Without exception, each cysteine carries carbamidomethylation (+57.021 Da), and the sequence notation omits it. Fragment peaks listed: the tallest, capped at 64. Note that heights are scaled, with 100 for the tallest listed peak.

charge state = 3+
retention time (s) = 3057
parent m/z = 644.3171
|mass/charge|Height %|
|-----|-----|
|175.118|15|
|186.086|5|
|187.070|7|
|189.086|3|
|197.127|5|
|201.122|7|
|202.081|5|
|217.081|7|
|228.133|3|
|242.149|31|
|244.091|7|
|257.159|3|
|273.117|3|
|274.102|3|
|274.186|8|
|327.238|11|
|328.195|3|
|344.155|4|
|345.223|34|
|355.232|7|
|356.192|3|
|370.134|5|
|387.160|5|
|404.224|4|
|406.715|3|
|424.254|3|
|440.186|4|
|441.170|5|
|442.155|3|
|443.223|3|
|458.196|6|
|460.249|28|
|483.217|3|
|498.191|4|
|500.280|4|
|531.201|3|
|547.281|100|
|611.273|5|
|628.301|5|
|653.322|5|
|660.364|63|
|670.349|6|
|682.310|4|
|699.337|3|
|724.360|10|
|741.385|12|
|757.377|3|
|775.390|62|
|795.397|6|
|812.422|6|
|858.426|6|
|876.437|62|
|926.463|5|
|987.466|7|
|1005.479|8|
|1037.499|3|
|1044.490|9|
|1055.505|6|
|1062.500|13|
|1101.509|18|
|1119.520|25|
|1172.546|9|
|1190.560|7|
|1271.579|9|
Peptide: AGLINSGGAAGGETDLSDAVR 0.99
PTMs: none; Calculated monoisotopic mass: 1929.9392 Da; Share of listed intensity explained: 89%; Bonds covered: 15 of 20; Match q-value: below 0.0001; Neutral mass: 1929.929 Da; Residues whose order the peaks leave open: A1-L3, N5-G8
Fragment assignments:
m/z 547.281: y5
m/z 660.364: y6
m/z 876.437: y8
m/z 775.390: y7
m/z 345.223: y3
m/z 242.149: b3
m/z 460.249: y4
m/z 1119.520: y11
m/z 1101.509: y11-H2O
m/z 175.118: y1
m/z 1062.500: y10
m/z 741.385: b9
m/z 327.238: a4
m/z 724.360: b9-NH3
m/z 1172.546: y12-H2O
m/z 1271.579: b15
m/z 1044.490: y10-H2O
m/z 1005.479: y9
m/z 274.186: y2
m/z 355.232: b4
m/z 244.091: int GGE
m/z 217.081: int TD
m/z 201.122: int LS
m/z 187.070: int GE
m/z 1190.560: y12
m/z 987.466: y9-H2O
m/z 858.426: y8-H2O
m/z 795.397: b10-NH3
m/z 1055.505: b13
m/z 812.422: b10
m/z 670.349: b8
m/z 653.322: b8-NH3
m/z 926.463: b12
m/z 202.081: int NS
m/z 186.086: int GGA
m/z 757.377: y7-H2O
m/z 273.117: int SGGA
m/z 257.159: y2-NH3
m/z 443.223: y4-NH3
m/z 274.102: int SDA
m/z 1037.499: b13-H2O
m/z 189.086: int TD-CO
m/z 328.195: y3-NH3
m/z 228.133: int IN

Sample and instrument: Peptides were produced with trypsin as the protease. Which instrument and fragmentation? Orbitrap Fusion Lumos and HCD.